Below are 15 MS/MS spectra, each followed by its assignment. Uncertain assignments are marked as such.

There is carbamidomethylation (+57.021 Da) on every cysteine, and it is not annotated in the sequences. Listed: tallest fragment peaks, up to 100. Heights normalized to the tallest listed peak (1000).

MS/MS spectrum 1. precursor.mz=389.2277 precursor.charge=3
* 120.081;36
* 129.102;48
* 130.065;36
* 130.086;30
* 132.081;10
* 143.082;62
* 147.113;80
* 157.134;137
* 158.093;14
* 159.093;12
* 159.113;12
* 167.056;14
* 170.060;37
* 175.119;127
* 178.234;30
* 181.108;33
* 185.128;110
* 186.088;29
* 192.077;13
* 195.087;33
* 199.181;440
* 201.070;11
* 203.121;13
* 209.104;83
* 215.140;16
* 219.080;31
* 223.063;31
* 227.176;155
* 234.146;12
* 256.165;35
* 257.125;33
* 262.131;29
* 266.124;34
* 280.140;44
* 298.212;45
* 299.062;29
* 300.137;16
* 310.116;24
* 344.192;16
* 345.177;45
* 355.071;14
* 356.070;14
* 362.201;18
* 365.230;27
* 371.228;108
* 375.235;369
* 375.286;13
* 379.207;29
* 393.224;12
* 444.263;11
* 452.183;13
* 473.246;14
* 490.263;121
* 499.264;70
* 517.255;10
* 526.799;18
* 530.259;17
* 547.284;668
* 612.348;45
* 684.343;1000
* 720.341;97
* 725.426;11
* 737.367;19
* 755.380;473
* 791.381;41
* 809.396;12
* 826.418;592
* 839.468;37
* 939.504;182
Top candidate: LAAANLLHQSK
How sure: probable, 90%
Calculated monoisotopic mass: 1164.6615 Da; Bonds covered: 10 of 10
Matched peaks:
mz,ion
129.102,y1-H2O
130.086,y1-NH3
147.113,y1
157.134,a2
185.128,b2
234.146,y2
256.165,b3
344.192,y3-H2O
345.177,y3-NH3
362.201,y3
499.264,y4
526.799,y10(2+)
612.348,y5
725.426,y6
839.468,y7

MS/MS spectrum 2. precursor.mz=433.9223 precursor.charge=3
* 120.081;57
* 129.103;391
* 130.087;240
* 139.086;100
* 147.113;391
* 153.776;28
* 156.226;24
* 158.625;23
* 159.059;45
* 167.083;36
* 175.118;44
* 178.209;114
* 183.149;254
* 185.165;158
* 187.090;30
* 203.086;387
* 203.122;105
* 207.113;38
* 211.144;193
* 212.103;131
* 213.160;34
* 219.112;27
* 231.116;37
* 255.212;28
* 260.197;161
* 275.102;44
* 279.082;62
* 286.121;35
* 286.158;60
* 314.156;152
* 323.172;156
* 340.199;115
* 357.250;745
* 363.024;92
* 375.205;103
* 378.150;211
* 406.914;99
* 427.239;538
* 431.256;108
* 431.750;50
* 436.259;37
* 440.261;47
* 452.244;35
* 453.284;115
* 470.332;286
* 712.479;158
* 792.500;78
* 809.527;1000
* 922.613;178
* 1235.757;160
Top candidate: M[+15.9949]MVLPNKLPIK
How sure: favoured, 65%
Alternative assignments: MM[+15.9949]VLPNKLPIK, outside chance, 35%
The peaks do not settle the modification site.
Matched peaks under the best match:
mz,ion
129.103,y1-H2O
130.087,y1-NH3
147.113,y1
183.149,internal-LP-CO
185.165,internal-VL-CO
203.122,internal-MV-CO
211.144,internal-LP
212.103,internal-PN
213.160,internal-VL
231.116,internal-MV
260.197,y2
279.082,b2
314.156,b3-CH4SO
340.199,internal-PNK
357.250,y3
378.150,b3
427.239,b4-CH4SO
453.284,internal-LPNK
470.332,y4
712.479,y6
792.500,y7-NH3
809.527,y7
922.613,y8

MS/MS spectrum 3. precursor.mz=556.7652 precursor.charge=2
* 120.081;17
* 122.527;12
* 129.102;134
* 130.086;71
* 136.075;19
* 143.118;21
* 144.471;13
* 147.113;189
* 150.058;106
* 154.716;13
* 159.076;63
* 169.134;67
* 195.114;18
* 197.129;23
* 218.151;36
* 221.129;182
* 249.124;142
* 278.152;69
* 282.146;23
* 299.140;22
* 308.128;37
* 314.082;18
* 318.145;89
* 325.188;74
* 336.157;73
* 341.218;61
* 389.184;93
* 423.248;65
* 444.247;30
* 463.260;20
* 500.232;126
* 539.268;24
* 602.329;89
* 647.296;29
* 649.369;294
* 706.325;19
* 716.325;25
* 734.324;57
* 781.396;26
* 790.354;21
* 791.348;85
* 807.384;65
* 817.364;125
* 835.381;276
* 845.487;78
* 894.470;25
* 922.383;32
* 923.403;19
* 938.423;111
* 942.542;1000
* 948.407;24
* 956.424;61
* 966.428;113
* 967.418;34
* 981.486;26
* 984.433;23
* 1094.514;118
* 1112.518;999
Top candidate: RPMDFSTMK
How sure: secure, 99%
Calculated monoisotopic mass: 1111.5154 Da; Bonds covered: 6 of 8
Matched peaks:
mz,ion
120.081,imm(F)
129.102,y1-H2O
130.086,y1-NH3
147.113,y1
278.152,y2
318.145,internal-FST-H2O
336.157,internal-FST
500.232,b4
647.296,b5
716.325,b6-H2O
734.324,b6
807.384,a7
817.364,b7-H2O
835.381,b7
938.423,y8-H2O
948.407,b8-H2O
956.424,y8
966.428,b8

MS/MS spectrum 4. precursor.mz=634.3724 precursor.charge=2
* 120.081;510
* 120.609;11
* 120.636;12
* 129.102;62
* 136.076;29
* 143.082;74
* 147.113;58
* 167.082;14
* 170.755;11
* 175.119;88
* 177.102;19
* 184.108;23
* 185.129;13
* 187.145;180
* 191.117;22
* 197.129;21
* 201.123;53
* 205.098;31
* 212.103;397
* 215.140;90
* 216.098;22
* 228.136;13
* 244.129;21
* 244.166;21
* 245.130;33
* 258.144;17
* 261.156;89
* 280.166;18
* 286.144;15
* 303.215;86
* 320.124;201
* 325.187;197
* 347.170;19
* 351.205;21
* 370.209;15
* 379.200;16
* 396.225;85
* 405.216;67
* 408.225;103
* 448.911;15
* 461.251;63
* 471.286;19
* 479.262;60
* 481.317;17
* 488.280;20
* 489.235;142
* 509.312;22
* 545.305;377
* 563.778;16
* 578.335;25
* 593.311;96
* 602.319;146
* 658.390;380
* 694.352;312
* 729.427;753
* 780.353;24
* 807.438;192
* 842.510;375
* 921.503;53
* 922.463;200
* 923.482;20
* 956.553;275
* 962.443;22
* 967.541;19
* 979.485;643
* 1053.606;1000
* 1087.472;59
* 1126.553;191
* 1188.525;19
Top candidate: ITPNIALGAIER
How sure: secure, 99%
Calculated monoisotopic mass: 1266.7296 Da; Bonds covered: 8 of 11
Matched peaks:
mz,ion
175.119,y1
184.108,internal-PN-CO
185.129,internal-IA
187.145,a2
197.129,b2-H2O
212.103,internal-PN
215.140,b2
228.136,internal-NI
325.187,internal-PNI
396.225,internal-PNIA
408.225,b4-H2O
488.280,y4
509.312,internal-PNIAL
545.305,y5
658.390,y6
729.427,y7
842.510,y8
956.553,y9
1053.606,y10

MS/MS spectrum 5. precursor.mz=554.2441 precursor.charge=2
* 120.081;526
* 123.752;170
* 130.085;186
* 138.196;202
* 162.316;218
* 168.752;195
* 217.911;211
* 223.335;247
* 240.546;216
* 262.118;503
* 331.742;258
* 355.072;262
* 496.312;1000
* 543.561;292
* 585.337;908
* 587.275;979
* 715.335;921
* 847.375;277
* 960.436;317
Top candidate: FNMQSGMHR
How sure: probable, 90%
Calculated monoisotopic mass: 1106.4750 Da; Bonds covered: 3 of 8
Matched peaks:
mz,ion
120.081,imm(F)
262.118,b2
587.275,y5
715.335,y6

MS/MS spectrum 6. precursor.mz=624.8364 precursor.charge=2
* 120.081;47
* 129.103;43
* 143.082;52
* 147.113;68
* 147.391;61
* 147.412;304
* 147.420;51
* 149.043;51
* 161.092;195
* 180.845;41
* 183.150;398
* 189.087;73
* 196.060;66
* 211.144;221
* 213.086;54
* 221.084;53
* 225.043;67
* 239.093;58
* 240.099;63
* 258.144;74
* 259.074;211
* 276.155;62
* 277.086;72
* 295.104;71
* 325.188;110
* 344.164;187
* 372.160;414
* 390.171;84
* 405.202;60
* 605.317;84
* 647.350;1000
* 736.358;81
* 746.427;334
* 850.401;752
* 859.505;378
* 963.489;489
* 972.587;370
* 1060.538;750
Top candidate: EM[+15.9949]LLVPFEVR
How sure: probable, 90%
Calculated monoisotopic mass: 1247.6584 Da; Bonds covered: 4 of 9
Matched peaks:
mz,ion
120.081,imm(F)
213.086,b2-CH4SO
259.074,b2-H2O
277.086,b2
372.160,b3-H2O
390.171,b3
647.350,y5
746.427,y6
859.505,y7
972.587,y8

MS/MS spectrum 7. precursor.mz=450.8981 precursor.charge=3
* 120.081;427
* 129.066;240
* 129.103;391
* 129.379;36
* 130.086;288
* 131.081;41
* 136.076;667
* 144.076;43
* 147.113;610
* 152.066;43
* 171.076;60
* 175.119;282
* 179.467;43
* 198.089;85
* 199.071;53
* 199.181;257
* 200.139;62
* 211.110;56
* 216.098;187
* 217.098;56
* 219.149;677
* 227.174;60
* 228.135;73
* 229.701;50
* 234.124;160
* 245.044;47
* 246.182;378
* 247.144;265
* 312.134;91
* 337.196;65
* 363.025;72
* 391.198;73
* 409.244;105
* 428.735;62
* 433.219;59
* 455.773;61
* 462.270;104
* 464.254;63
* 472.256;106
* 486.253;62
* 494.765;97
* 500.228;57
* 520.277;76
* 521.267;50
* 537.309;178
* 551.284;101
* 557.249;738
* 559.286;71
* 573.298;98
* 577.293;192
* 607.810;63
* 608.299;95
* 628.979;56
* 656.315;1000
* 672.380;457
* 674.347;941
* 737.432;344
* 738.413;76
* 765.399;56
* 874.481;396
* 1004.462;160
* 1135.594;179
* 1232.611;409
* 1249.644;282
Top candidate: TNFNHTVQYVK
How sure: secure, 99%
Calculated monoisotopic mass: 1349.6728 Da; Bonds covered: 9 of 10
Matched peaks:
mz,ion
120.081,imm(F)
129.103,y1-H2O
130.086,y1-NH3
136.076,imm(Y)
147.113,y1
198.089,b2-H2O
199.071,b2-NH3
216.098,b2
246.182,y2
391.198,internal-VQY
409.244,y3
428.735,y7-H2O(2+)
486.253,y8-NH3(2+)
494.765,y8(2+)
500.228,internal-FNHT
520.277,y4-NH3
537.309,y4
559.286,y9-H2O(2+)
737.432,y6
874.481,y7
1135.594,y9
1232.611,y10-NH3
1249.644,y10

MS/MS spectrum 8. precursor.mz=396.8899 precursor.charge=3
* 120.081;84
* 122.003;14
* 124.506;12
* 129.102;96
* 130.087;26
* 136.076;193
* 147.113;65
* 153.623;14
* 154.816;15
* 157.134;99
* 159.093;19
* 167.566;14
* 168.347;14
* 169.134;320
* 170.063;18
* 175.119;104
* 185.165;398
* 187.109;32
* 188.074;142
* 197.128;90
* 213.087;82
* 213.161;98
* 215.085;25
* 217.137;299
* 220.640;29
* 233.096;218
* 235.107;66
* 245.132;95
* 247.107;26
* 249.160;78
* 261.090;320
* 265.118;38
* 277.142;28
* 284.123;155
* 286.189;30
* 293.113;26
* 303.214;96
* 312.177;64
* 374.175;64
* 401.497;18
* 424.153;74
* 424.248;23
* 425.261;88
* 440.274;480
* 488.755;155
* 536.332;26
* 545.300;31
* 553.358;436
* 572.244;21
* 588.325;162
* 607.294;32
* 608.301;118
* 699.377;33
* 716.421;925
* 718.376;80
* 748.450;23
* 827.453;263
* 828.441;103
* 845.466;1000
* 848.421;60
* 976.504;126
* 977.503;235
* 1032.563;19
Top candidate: VLMEYIHRK
How sure: secure, 99%
Calculated monoisotopic mass: 1187.6485 Da; Bonds covered: 8 of 8
Matched peaks:
mz,ion
129.102,y1-H2O
130.087,y1-NH3
136.076,imm(Y)
147.113,y1
185.165,a2
213.161,b2
217.137,internal-LM-CO
220.640,y3(2+)
233.096,internal-ME-CO
245.132,internal-LM
261.090,internal-ME
265.118,internal-EY-CO
286.189,y2-NH3
293.113,internal-EY
303.214,y2
374.175,internal-LME
424.153,internal-MEY
440.274,y3
488.755,y7(2+)
536.332,y4-NH3
545.300,y8(2+)
553.358,y4
716.421,y5
827.453,y6-H2O
828.441,y6-NH3
845.466,y6
976.504,y7

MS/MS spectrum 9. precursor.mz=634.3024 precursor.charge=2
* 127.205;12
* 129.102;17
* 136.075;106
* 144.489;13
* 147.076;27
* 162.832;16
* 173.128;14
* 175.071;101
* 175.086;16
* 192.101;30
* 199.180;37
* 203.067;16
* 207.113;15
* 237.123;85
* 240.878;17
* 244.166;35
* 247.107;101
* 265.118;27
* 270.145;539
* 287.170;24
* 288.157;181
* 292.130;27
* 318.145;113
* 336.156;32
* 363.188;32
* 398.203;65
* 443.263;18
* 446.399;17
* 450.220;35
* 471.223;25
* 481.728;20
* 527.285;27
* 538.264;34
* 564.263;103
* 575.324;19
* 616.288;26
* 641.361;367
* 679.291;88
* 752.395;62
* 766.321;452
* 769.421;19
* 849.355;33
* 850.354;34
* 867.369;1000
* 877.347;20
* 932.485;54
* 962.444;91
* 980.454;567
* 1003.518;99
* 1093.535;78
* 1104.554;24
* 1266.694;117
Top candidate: SSLLTSDNSSEK
How sure: secure, 99%
Calculated monoisotopic mass: 1266.5939 Da; Bonds covered: 8 of 11
Matched peaks:
mz,ion
129.102,y1-H2O
147.076,a2
175.071,b2
203.067,internal-SD
270.145,b3-H2O
288.157,b3
363.188,y3
450.220,y4
481.728,y9-H2O(2+)
538.264,y10-H2O(2+)
564.263,y5
679.291,y6
766.321,y7
849.355,y8-H2O
850.354,y8-H2O+i
867.369,y8
962.444,y9-H2O
980.454,y9
1093.535,y10

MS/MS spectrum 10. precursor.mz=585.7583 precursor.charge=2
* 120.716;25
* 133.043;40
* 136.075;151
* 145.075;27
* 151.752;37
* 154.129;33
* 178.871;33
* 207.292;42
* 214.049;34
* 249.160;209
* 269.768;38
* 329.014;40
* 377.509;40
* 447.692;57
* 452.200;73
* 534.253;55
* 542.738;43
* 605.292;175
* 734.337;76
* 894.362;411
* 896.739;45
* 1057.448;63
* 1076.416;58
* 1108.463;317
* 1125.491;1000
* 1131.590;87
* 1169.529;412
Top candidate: LYCEAGGSADK
How sure: probable, 90%
Calculated monoisotopic mass: 1169.5023 Da; Bonds covered: 5 of 10
Matched peaks:
mz,ion
133.043,imm(C(cam))
136.075,imm(Y)
249.160,a2
447.692,y9(2+)
534.253,y6
605.292,y7
734.337,y8
894.362,y9
1057.448,y10

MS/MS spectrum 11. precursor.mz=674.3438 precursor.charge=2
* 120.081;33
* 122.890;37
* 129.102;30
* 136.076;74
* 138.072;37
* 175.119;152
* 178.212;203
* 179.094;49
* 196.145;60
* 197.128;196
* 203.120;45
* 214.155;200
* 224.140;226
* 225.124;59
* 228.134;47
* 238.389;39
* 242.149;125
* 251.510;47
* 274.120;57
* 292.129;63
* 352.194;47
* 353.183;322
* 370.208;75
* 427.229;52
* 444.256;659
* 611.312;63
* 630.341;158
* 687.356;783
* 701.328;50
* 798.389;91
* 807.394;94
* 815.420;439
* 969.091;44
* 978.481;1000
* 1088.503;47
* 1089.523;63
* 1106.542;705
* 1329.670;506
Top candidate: QLQYQGWPTAR
How sure: secure, 99%
Calculated monoisotopic mass: 1346.6731 Da; Bonds covered: 7 of 10
Matched peaks:
mz,ion
136.076,imm(Y)
175.119,y1
214.155,a2
224.140,b2-H2O
225.124,b2-NH3
242.149,b2
292.129,internal-QY
352.194,b3-H2O
353.183,b3-NH3
370.208,b3
427.229,y4-NH3
444.256,y4
630.341,y5
687.356,y6
701.328,b6-NH3
798.389,y7-NH3
815.420,y7
978.481,y8
1089.523,y9-NH3
1106.542,y9

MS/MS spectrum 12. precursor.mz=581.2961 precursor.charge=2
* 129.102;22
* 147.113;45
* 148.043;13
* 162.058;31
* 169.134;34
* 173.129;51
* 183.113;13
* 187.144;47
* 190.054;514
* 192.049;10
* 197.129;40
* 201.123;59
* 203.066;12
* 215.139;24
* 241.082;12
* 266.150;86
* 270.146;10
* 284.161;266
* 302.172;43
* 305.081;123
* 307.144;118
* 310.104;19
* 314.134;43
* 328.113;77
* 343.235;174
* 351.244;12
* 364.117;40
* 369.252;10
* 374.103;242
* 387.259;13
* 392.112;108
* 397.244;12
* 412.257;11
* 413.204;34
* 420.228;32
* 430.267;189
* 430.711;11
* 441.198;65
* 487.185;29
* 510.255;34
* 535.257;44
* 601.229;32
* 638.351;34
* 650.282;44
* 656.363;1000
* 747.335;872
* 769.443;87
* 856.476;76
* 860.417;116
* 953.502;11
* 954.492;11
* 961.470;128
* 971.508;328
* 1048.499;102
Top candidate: LSTLPDDICK
How sure: secure, 99%
Calculated monoisotopic mass: 1160.5747 Da; Bonds covered: 9 of 9
Matched peaks:
mz,ion
129.102,y1-H2O
147.113,y1
173.129,a2
183.113,b2-H2O
201.123,b2
284.161,b3-H2O
302.172,b3
307.144,y2
328.113,internal-PDD
397.244,b4-H2O
420.228,y3
430.711,y7(2+)
441.198,internal-LPDD
535.257,y4
601.229,internal-PDDIC
650.282,y5
747.335,y6
860.417,y7
961.470,y8
1048.499,y9

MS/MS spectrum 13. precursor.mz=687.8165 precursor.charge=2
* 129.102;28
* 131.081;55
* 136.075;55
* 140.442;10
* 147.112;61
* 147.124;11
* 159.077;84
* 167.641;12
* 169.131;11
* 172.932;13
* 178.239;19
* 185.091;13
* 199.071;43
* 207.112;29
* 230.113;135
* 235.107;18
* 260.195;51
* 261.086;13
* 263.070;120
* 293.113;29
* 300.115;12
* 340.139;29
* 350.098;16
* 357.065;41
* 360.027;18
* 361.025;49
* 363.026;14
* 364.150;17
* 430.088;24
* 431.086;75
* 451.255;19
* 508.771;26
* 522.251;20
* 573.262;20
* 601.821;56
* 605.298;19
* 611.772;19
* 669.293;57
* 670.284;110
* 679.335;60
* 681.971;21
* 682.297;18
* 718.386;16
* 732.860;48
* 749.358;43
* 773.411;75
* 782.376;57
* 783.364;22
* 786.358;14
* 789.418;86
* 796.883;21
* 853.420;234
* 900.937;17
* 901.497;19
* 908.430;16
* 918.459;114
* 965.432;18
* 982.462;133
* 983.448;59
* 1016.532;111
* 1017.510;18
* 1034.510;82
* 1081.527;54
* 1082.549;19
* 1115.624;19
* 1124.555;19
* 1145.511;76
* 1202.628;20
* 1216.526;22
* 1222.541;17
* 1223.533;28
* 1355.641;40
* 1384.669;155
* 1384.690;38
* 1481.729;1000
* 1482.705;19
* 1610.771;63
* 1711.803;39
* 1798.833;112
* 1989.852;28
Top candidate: SAAYEALM[+15.9949]EM[+15.9949]VK
How sure: secure, 99%
Calculated monoisotopic mass: 1373.6207 Da; Bonds covered: 8 of 11
Matched peaks:
mz,ion
129.102,y1-H2O
131.081,a2
136.075,imm(Y)
147.112,y1
159.077,b2
230.113,b3
364.150,internal-AYE
522.251,y4
573.262,y9(2+)
605.298,y5-CH4SO
669.293,y5
782.376,y6
789.418,y7-CH4SO
853.420,y7
918.459,y8-CH4SO
965.432,y8-NH3
982.462,y8
1081.527,y9-CH4SO
1145.511,y9

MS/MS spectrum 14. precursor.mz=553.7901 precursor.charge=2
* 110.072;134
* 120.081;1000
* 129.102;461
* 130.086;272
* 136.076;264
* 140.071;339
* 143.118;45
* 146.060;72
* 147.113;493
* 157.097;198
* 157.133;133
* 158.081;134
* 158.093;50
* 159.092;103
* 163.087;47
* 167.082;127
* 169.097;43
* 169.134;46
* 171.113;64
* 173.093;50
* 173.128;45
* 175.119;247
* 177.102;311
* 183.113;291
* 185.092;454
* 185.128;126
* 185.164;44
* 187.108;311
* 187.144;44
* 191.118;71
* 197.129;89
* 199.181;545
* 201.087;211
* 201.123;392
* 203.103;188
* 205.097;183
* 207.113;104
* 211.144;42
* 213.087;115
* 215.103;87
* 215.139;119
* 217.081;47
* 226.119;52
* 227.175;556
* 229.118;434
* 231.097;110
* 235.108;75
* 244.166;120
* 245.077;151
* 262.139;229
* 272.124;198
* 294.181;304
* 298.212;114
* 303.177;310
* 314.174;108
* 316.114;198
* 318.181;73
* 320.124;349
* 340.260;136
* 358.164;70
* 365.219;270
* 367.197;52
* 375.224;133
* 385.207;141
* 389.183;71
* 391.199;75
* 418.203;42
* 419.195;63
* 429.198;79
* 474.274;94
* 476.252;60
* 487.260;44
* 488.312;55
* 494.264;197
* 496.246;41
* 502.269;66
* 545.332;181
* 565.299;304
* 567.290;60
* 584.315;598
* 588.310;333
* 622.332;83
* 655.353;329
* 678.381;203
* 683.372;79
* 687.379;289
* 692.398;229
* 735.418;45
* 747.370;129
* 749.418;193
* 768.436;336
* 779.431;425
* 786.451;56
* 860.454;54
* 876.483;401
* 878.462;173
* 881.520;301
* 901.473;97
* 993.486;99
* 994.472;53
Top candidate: LDEALAEAFK
How sure: secure, 99%
Calculated monoisotopic mass: 1105.5655 Da; Bonds covered: 9 of 9
Matched peaks:
mz,ion
120.081,imm(F)
129.102,y1-H2O
130.086,y1-NH3
147.113,y1
201.123,a2
229.118,b2
272.124,internal-AEA
294.181,y2
316.114,internal-DEA
358.164,b3
365.219,y3
385.207,internal-EALA
419.195,internal-AEAF
429.198,b4
476.252,y4-H2O
494.264,y4
565.299,y5
678.381,y6
749.418,y7
860.454,y8-H2O
878.462,y8
993.486,y9

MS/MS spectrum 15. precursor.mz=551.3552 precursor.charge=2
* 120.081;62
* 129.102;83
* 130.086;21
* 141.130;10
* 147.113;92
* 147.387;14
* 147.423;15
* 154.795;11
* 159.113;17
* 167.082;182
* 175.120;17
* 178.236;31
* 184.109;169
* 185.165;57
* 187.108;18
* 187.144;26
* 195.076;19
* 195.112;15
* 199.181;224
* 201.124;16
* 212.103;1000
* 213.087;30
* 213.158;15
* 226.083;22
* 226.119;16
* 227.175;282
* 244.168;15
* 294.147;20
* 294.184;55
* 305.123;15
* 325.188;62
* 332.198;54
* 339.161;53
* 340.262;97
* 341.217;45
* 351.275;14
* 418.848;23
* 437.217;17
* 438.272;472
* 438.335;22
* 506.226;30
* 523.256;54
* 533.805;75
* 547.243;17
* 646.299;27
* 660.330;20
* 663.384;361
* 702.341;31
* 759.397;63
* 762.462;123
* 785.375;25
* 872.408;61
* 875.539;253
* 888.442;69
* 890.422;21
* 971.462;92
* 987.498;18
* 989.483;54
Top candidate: LLIVPQPPPK
How sure: secure, 99%
Calculated monoisotopic mass: 1100.6958 Da; Bonds covered: 7 of 9
Matched peaks:
mz,ion
129.102,y1-H2O
130.086,y1-NH3
147.113,y1
195.112,internal-PP
199.181,a2
226.119,internal-PQ
227.175,b2
244.168,y2
325.188,internal-VPQ
332.198,y6(2+)
340.262,b3
341.217,y3
438.272,y4
663.384,y6
762.462,y7
875.539,y8

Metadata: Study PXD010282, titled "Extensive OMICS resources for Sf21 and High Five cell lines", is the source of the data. Organisms in this study: Spodoptera frugiperda and Trichoplusia ni. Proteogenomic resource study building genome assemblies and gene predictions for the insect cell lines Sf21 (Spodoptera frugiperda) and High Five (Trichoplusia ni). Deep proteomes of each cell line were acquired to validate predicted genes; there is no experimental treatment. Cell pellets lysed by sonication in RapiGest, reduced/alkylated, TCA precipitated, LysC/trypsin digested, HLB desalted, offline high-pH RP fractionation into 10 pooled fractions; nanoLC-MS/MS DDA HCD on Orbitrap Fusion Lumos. Proteolysis was carried out with trypsin. The peak lists were processed by MaxQuant, which moves fragments of known charge to their 1+ m/z.